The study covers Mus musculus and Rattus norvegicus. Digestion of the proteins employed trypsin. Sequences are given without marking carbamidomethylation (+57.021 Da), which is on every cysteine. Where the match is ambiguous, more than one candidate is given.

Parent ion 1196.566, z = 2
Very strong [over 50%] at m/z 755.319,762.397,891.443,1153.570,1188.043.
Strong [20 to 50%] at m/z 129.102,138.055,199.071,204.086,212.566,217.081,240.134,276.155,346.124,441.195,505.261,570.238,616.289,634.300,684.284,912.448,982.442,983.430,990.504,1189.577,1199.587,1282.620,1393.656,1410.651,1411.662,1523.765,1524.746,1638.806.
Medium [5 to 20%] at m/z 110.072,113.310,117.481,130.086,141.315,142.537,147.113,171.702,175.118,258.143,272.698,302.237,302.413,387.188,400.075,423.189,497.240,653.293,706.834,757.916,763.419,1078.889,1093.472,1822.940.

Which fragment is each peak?
mz,ion
129.102,y1-H2O+
130.086,y1-NH3+
147.113,y1+
199.071,int. SE-H2O
217.081,int. SE
258.143,y2-H2O+
276.155,y2+
346.124,int. SEE
387.188,y3-NH3+
423.189,b4-H2O+
441.195,b4+
505.261,y4+
570.238,b5+
616.289,y5-H2O+
634.300,y5+
684.284,b6+
755.319,b7+
762.397,y6+
891.443,y7+
982.442,b9+
983.430,b9+ 13C
990.504,y8+
1093.472,b10-NH3+
1153.570,y9+
1188.043,p-NH3++
1282.620,y10+
1393.656,y11-NH3+
1410.651,y11+
1411.662,y11+ 13C
1523.765,y12+
1524.746,y12+ 13C

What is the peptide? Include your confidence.
(-17.03)-QLSEENANLQEYVEKETQEK (prob. 0.99)

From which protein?
Microtubule-associated tumor suppressor candidate 2 homolog (Mtus2, Q3UHD3, Mus musculus), residues 1284 to 1303; the same sequence is also encoded elsewhere (other genes: 1).

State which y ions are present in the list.
y1, y2, y4, y5, y6, y7, y8, y9, y10, y11 and y12.

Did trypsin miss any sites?
Number missed: 1, directly after K15.